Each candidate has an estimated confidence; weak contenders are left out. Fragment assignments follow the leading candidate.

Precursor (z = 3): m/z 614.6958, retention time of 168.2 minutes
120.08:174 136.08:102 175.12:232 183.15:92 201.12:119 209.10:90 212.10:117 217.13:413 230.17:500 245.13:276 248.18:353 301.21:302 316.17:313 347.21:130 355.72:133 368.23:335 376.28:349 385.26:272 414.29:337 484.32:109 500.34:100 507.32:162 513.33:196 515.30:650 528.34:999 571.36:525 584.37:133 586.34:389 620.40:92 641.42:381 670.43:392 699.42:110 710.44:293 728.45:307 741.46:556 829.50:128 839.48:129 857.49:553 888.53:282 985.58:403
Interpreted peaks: 175.12 (y1 +R); 385.26 (y3 +PL); 484.32 (y4 +V); 571.36 (y5 +S); 670.43 (y6 +V); 741.46 (y7 +A); 888.53 (y8 +F); 985.58 (y9 +P); 301.21 (b1 +[TMT6plex]-A); 414.29 (b2 +L); 528.34 (b3 +N); 641.42 (b4 +I); 728.45 (b5 +S); 857.49 (b6 +E); 368.23 (y3-NH3); 710.44 (b5-H2O); 839.48 (b6-H2O); 500.34 (a3); 829.50 (a6); 201.12 (int IS); 217.13 (int PF-CO); 245.13 (int PF); 316.17 (int PFA); 120.08 (Imm-F); 230.17 (cleaved tag)
Match: [TMT6plex]-ALNISEPFAVSVPLR
Probability: 0.99
Elemental formula: C82[13C]4H141N20[15N]O23; Error: +2.3 ppm; Share of listed intensity explained: 73%; Backbone bonds with an ion: 13 of 14; Protein: Rho GTPase-activating protein 31 (ARHGAP31, Q2M1Z3)

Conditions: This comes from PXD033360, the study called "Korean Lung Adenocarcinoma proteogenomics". The sample was sourced from Homo sapiens. The proteins underwent trypsin digestion. Spectra were acquired by HCD fragmentation; the instrument was Q Exactive.